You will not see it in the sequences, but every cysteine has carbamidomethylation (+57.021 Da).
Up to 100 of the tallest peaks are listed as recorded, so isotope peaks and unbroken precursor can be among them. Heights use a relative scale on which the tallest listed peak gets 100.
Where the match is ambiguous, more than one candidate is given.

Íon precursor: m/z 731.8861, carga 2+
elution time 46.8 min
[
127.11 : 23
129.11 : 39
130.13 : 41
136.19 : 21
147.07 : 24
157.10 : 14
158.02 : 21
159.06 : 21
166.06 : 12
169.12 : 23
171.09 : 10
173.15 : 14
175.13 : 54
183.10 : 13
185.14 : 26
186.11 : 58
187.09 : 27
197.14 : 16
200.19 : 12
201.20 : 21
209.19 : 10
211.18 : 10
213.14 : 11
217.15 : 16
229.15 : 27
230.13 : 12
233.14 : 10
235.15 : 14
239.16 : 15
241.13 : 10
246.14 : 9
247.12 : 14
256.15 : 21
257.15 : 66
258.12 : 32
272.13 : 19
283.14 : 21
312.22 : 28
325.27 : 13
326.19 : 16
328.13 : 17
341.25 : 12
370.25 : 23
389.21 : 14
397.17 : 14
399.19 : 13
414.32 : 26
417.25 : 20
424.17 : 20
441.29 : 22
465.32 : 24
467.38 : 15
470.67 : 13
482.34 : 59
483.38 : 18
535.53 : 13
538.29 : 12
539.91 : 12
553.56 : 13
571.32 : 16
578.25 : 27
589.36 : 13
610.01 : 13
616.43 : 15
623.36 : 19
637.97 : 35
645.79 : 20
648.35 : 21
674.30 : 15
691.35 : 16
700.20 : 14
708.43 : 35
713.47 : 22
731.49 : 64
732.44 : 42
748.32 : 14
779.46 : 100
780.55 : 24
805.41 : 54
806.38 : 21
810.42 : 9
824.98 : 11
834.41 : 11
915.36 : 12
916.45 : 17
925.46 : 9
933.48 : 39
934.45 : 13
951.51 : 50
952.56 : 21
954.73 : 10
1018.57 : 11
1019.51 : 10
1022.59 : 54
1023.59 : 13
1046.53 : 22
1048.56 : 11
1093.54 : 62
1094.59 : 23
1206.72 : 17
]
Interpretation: NAALAAGDAPEPPLR
Match confidence: 0.99
Molecular formula: C63H103N19O21 | Calculated monoisotopic mass: 1461.7576 Da | Precursor mass error: +0.0 ppm | From protein: D-inositol 3-phosphate glycosyltransferase (mshA, A0QQZ8) | Residues: 151-165 | Measured neutral mass: 1461.758 Da | Residues the ladder does not order: N1-A2, G7-D8, P10-E11, P12-L14
Annotation: {"157.10": "y1-H2O", "158.02": "a2 or y1-NH3", "169.12": "b2-NH3", "175.13": "y1", "186.11": "b2", "229.15": "a3", "239.16": "b3-H2O", "257.15": "b3", "370.25": "b4", "424.17": "b5-NH3", "441.29": "b5", "465.32": "y4-NH3", "482.34": "y4", "483.38": "y4 13C", "691.35": "y6-NH3", "708.43": "y6", "779.46": "y7", "780.55": "y7 13C", "834.41": "b10-H2O", "951.51": "y9", "952.56": "y9 13C", "1022.59": "y10", "1023.59": "y10 13C", "1093.54": "y11", "1094.59": "y11 13C", "1206.72": "y12"}

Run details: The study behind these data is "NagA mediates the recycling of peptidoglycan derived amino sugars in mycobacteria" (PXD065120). This one is from Mycolicibacterium smegmatis. Conditions of this sample: material: whole cells; medium: Middlebrook 7H9; time: mid-exponential phase (OD600 0.8); genotype: wild type. The proteins were cleaved with trypsin. The instrument in this experiment was Orbitrap Fusion. Fragments were measured at unit resolution, so match them within 0.5 m/z.